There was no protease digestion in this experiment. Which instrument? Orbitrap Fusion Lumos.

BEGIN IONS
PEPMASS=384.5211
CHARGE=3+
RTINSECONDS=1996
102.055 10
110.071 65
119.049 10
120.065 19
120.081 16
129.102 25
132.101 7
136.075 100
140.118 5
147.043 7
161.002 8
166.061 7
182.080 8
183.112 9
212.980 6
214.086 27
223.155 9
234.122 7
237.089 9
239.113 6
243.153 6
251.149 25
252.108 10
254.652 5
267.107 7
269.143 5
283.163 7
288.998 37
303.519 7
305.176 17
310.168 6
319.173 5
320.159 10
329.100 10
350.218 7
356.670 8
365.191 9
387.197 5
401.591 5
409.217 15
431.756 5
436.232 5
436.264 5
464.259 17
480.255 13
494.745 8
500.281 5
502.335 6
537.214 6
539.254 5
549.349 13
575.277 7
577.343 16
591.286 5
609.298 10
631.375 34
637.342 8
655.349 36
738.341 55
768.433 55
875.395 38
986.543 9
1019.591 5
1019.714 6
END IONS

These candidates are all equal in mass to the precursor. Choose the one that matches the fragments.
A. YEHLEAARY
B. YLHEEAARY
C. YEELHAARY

Answer: B, YLHEEAARY. How many b and y ions match? 5 for A, 7 for B and 4 for C.

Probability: 99%
Assigned peaks: [(102.06, "imm(E)"), (110.07, "imm(H)"), (136.08, "imm(Y)"), (182.08, "y1"), (409.22, "y3"), (480.26, "y4"), (494.75, "y8(2+)"), (591.29, "y5-H2O"), (609.30, "y5"), (738.34, "y6"), (875.40, "y7")]